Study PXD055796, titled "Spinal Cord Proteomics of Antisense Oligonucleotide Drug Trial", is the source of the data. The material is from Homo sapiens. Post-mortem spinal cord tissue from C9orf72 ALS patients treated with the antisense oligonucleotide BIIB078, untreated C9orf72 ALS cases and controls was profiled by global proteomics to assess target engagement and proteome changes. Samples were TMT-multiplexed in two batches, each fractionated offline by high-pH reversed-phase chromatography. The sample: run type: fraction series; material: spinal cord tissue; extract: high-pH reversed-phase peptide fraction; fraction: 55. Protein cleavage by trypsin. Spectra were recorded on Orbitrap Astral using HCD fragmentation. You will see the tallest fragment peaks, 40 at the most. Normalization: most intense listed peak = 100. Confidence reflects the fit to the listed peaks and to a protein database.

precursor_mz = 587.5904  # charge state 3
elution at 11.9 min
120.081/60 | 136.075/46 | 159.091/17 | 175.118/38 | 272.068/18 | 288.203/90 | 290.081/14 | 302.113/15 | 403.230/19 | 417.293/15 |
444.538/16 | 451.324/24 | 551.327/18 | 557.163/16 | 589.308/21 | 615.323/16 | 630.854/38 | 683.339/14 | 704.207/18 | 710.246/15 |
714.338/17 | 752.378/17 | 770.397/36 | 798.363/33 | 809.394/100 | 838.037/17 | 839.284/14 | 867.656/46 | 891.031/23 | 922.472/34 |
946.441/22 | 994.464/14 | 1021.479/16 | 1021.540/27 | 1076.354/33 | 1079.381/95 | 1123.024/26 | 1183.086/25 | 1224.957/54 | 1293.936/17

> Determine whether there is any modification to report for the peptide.
Yes, this peptide has acetylation on the N-terminus, carbamidomethylation on C2 and oxidation on M6.

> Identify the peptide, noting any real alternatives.
[+42.0106]-SC[+57.0215]ESSM[+15.9949]VLGYWDIR
Confidence in the match: 99%
Also possible: none close

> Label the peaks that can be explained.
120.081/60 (unknown) | 136.075/46 (imm. Y) | 159.091/17 (imm. W) | 175.118/38 (y1) | 272.068/18 (b2-H2O) | 288.203/90 (y2) | 290.081/14 (b2) | 302.113/15 (unknown) | 403.230/19 (y3) | 417.293/15 (unknown) |
444.538/16 (unknown) | 451.324/24 (unknown) | 551.327/18 (unknown) | 557.163/16 (unknown) | 589.308/21 (y4) | 615.323/16 (unknown) | 630.854/38 (unknown) | 683.339/14 (unknown) | 704.207/18 (unknown) | 710.246/15 (unknown) |
714.338/17 (unknown) | 752.378/17 (y5) | 770.397/36 (unknown) | 798.363/33 (unknown) | 809.394/100 (y6) | 838.037/17 (unknown) | 839.284/14 (b7) | 867.656/46 (unknown) | 891.031/23 (unknown) | 922.472/34 (y7) |
946.441/22 (unknown) | 994.464/14 (unknown) | 1021.479/16 (unknown) | 1021.540/27 (y8) | 1076.354/33 (unknown) | 1079.381/95 (unknown) | 1123.024/26 (unknown) | 1183.086/25 (unknown) | 1224.957/54 (unknown) | 1293.936/17 (unknown)

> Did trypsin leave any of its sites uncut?
There are none.

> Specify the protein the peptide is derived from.
Glutathione S-transferase Mu 3 (GSTM3, P21266), residues 2 to 15.